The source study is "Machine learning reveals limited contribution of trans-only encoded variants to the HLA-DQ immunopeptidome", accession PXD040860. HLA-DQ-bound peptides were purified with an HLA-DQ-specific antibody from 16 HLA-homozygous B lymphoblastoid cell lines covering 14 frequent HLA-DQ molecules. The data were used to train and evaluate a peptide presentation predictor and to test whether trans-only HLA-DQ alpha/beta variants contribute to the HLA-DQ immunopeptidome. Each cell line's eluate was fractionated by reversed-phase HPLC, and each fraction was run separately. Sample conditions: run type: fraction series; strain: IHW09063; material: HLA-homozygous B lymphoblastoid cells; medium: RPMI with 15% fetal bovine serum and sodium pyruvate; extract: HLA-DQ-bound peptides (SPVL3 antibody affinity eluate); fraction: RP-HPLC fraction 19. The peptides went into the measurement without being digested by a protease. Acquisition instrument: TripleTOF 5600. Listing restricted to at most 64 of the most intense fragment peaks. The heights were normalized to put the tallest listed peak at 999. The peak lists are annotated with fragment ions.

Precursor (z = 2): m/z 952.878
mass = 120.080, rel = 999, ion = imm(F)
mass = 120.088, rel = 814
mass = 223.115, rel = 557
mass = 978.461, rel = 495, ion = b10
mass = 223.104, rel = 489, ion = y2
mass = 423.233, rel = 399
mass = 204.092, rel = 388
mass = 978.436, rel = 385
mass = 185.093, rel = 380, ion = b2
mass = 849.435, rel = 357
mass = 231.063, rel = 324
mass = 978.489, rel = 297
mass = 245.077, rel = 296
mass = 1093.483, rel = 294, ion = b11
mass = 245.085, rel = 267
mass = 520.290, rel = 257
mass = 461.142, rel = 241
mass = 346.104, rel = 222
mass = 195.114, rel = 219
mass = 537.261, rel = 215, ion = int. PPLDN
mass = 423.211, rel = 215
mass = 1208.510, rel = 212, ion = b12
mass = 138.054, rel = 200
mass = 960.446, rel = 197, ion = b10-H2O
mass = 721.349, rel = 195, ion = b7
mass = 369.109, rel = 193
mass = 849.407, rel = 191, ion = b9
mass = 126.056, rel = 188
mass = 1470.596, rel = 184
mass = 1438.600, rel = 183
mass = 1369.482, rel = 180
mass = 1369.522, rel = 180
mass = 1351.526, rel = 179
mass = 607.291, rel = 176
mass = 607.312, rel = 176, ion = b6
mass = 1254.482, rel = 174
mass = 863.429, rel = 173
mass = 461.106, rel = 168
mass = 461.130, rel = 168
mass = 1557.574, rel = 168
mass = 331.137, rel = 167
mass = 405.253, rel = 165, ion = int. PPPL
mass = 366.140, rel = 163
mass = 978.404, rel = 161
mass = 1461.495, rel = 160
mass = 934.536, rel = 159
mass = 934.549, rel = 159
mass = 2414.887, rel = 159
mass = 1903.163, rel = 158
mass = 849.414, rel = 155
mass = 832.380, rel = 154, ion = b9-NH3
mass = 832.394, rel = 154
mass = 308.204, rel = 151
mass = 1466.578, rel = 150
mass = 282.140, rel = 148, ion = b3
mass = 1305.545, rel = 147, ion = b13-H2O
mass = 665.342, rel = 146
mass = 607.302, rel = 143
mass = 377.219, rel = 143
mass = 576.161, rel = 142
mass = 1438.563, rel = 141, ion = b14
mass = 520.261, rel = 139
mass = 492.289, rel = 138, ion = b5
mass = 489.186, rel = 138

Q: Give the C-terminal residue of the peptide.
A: G = glycine.

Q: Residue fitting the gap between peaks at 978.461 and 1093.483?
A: Taking the difference yields 115.022, in agreement with aspartate (D), residue mass 115.027.

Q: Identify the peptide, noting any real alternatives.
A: SPPPLDNGAEDDDDDEFG
Confidence in the match: 0.99
Competing matches: -